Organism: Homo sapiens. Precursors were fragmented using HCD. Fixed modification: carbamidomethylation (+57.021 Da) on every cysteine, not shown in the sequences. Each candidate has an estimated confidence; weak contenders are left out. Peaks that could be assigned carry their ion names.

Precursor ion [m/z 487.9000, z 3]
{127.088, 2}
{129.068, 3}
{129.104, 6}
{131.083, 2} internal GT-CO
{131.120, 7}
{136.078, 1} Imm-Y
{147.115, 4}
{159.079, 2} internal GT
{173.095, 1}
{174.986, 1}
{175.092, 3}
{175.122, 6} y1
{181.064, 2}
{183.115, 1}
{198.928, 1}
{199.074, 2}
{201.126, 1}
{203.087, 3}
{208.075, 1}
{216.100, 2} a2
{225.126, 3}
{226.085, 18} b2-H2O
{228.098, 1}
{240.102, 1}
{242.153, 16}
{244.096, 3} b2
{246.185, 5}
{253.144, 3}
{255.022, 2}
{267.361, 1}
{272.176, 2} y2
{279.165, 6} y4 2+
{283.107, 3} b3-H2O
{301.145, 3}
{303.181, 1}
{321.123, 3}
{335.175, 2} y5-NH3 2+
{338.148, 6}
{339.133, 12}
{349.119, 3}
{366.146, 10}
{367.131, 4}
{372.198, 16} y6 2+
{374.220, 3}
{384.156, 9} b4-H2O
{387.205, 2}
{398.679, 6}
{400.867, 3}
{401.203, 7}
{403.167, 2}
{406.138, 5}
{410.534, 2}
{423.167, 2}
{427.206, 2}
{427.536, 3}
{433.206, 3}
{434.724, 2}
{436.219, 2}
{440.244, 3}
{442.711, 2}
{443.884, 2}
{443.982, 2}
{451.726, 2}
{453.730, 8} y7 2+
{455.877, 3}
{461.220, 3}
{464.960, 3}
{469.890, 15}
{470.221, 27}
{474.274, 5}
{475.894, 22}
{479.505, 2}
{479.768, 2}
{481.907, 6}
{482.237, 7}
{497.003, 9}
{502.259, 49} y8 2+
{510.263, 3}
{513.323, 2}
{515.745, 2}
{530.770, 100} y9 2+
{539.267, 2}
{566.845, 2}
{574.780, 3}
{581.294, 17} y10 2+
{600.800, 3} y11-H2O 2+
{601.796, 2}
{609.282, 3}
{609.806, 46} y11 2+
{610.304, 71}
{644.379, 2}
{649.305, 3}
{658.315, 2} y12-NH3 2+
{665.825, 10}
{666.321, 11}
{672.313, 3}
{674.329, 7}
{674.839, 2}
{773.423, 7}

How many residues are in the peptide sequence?
13 amino acid residues.

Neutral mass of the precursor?
It is 1460.678 Da, since (m/z − 1.00728) × 3 gives that value.

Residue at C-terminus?
It is arginine (R).

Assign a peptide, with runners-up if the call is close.
ENGTGPYGEERPR [0.99]

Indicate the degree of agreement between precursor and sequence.
m/z (calc) = 487.8954; error = +9.4 ppm.

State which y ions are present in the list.
y1, y2, y4, y6, y7, y8, y9, y10 and y11.

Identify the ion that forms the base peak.
The identity of the m/z 530.770 peak is y9 2+: the last 9 residues (GPYGEERPR), charge 2+.

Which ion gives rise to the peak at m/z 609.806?
The signal at m/z 609.806 corresponds to y11 2+, namely the last 11 residues (GTGPYGEERPR), charge 2+.